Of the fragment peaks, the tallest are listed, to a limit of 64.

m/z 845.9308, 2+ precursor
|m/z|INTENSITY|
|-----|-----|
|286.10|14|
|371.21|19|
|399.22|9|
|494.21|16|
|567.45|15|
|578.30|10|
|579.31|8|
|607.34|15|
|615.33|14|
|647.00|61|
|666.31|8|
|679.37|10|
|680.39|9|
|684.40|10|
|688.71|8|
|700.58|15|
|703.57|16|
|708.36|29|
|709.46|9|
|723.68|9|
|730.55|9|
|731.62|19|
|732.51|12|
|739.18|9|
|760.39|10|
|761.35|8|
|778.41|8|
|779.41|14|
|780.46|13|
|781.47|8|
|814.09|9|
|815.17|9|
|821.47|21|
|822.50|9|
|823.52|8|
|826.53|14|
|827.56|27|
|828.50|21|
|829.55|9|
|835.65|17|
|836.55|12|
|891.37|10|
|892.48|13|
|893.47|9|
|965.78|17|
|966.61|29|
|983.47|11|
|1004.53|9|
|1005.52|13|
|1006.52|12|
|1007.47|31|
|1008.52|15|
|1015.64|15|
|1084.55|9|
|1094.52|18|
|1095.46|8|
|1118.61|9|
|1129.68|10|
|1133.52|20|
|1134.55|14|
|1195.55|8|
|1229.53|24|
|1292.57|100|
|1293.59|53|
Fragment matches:
494.21	y4
607.34	y5
708.36	y6
821.47	y7
1007.47	y9
1094.52	y10
1195.55	y11
1292.57	y12
647.00	y12++
703.57	y13++
286.10	b3
399.22	b4
684.40	b7
983.47	b10
1084.55	b11
666.31	b7-H2O
371.21	a4
709.46	y6 13C
822.50	y7 13C
1008.52	y9 13C
1095.46	y10 13C
1293.59	y12 13C
Peptide call: LGDLPTSGQ(deam)ITLFDGR [0.95]
Mods: deamidation on Q9; Formula: C74H119N19O26; Calculated mass: 1689.8574 Da; Matched intensity: 48%; Backbone bonds with an ion: 9 of 15; Neutral mass: 1689.847 Da; Order taken from the database: L1-D3, G8-Q9, F13-R16

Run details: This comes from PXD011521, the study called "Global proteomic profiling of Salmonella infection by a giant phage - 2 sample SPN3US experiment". The study profiles the proteome of Salmonella enterica serovar Typhimurium cells infected with the giant phage SPN3US. It compares them with an uninfected culture at 20 minutes post infection. Each sample's gel lane was cut into six slices that were analysed separately. Peptides were generated by digestion with trypsin. Mass spectrometer: LTQ Orbitrap Velos. MS2 resolution: low (0.5 m/z tolerance).